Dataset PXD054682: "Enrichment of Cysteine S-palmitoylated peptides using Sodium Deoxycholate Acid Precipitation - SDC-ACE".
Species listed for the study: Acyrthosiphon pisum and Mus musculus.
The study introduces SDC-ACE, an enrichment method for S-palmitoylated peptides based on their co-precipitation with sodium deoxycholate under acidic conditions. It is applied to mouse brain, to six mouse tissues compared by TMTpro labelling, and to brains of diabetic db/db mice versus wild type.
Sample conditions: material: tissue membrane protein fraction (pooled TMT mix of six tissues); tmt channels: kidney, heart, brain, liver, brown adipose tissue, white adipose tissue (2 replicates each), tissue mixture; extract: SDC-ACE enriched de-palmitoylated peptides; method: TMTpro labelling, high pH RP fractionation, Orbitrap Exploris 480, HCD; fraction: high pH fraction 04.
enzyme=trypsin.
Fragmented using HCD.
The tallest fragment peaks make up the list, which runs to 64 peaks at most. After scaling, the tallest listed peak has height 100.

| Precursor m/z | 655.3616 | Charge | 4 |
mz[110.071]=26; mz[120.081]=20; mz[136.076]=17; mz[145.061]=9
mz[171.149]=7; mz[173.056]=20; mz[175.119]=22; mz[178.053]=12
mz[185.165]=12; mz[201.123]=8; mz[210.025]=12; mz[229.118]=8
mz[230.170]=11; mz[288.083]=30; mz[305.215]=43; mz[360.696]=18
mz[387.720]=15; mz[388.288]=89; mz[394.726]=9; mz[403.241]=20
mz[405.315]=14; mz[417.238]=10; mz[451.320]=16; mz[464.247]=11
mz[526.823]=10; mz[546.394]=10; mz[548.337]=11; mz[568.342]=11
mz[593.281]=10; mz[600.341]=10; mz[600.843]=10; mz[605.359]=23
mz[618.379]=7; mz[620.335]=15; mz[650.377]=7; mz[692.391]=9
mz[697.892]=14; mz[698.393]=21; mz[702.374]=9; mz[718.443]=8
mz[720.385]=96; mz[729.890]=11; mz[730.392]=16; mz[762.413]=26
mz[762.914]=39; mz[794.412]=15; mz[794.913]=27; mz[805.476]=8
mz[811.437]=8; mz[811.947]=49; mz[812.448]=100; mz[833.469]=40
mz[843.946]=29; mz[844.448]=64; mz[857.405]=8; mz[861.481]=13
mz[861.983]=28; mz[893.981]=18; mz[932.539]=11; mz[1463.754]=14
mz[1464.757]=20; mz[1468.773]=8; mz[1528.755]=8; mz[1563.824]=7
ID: DGDK(+304.21)LVVEC(+57.02)VM(+15.99)K(+304.21)GVTSTR (0.99)
Precursor error: +4.1 ppm; Intensity explained: 51%; Bond coverage: 12 of 17; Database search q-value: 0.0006; Order not fixed by the main ion series: D1-G2, C9-V10, G13-V14, T15-T17
Ion assignments:
mz,ion
175.119,y1+
464.247,y4+
620.335,y6+
526.823,y7++
600.341,y8++
729.890,y10++
794.412,y11++
843.946,y12++
173.056,b2+
288.083,b3+
720.385,b4+
360.696,b4++
833.469,b5+
417.238,b5++
932.539,b6+
568.342,y8-CH4SO++
697.892,y10-CH4SO++
762.413,y11-CH4SO++
811.947,y12-CH4SO++
702.374,b4-H2O+
145.061,a2+
692.391,a4+
805.476,a5+
605.359,GDK(+304.21) internal
718.443,GDK(+304.21)L internal
305.215,intact tag
600.843,y8++ iso1
698.393,y10-CH4SO++ iso1
730.392,y10++ iso1
762.914,y11-CH4SO++ iso1
794.913,y11++ iso1